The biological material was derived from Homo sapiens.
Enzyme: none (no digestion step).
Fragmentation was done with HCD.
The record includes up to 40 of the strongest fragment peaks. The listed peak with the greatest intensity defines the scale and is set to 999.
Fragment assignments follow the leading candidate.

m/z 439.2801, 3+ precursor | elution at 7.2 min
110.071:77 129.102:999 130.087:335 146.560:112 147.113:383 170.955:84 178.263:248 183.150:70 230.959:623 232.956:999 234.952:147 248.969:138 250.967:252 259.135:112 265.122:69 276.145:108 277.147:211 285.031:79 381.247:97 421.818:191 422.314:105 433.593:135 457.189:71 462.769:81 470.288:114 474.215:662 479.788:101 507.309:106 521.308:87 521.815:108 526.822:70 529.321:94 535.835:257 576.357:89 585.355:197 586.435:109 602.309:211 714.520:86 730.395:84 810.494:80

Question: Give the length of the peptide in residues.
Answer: The peptide has 11 residues.

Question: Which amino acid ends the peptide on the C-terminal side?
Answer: Lysine (K)

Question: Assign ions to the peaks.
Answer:
ion	m/z
y(1)	147.113
y(5)	586.435
y(6)	714.520
y(7)++	421.818
b(4)	474.215
b(5)	602.309
b(6)	730.395
b(9)++	535.835
b(10)++	585.355
y(1)-H2O	129.102
y(1)-NH3	130.087
b(4)-NH3	457.189
b(8)-H2O++	470.288
b(9)-H2O++	526.822
b(10)-H2O++	576.357

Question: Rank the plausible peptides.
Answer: RAMDKKKVLVK
Reliability: 0.99

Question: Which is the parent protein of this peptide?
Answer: 26S proteasome regulatory subunit 8 (PSMC5, P62195), residues 78 to 88.

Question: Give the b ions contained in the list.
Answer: b4, b5, b6, b9 and b10.

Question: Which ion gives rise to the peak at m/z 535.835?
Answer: The peak at m/z 535.835 is the ion b(9)++, which here means the first 9 residues (RAMDKKKVL), charge 2+.